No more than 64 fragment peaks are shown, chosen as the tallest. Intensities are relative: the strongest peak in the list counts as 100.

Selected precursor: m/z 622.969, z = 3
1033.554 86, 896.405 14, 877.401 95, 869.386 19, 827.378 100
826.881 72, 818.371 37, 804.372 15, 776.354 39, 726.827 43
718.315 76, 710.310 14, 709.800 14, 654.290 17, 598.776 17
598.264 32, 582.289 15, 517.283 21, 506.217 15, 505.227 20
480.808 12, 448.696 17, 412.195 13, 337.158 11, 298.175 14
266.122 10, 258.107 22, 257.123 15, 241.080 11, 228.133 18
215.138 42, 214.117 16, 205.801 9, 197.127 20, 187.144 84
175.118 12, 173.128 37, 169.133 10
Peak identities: none
Ranked matches: unknown
Precursor neutral mass: 1865.885 Da

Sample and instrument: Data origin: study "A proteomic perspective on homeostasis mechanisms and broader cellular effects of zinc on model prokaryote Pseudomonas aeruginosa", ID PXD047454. The material is from Pseudomonas aeruginosa PAO1. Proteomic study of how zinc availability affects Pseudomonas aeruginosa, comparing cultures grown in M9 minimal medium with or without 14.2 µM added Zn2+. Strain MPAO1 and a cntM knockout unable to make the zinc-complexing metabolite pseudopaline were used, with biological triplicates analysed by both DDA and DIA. Conditions of this sample: material: cells; medium: M9 minimal medium; time: 16 h (mid-log phase). Cleavage enzyme: trypsin. Acquired on Q Exactive.